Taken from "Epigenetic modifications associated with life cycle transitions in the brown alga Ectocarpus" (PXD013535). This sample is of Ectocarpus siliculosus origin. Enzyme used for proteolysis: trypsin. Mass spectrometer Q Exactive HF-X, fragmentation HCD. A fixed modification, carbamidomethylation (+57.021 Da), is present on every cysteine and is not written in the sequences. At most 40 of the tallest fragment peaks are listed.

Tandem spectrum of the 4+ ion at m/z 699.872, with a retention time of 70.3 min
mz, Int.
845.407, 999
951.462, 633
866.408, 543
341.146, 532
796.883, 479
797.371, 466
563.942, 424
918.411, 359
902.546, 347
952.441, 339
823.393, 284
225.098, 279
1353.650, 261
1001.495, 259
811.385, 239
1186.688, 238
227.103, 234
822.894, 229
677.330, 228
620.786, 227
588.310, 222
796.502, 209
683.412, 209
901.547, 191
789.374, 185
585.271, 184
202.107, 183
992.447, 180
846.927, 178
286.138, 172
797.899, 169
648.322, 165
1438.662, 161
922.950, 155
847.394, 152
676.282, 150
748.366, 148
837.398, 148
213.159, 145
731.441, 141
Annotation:
822.894 → y15++
866.408 → y16++
922.950 → y17++
951.462 → y18++
683.412 → b6+
796.502 → b7+
823.393 → y15++ iso1
Rank 1: EVKNVLLVGLSGDRGLCGAYNSYAIK - weak, 60%
Precursor neutral mass: 2795.459 Da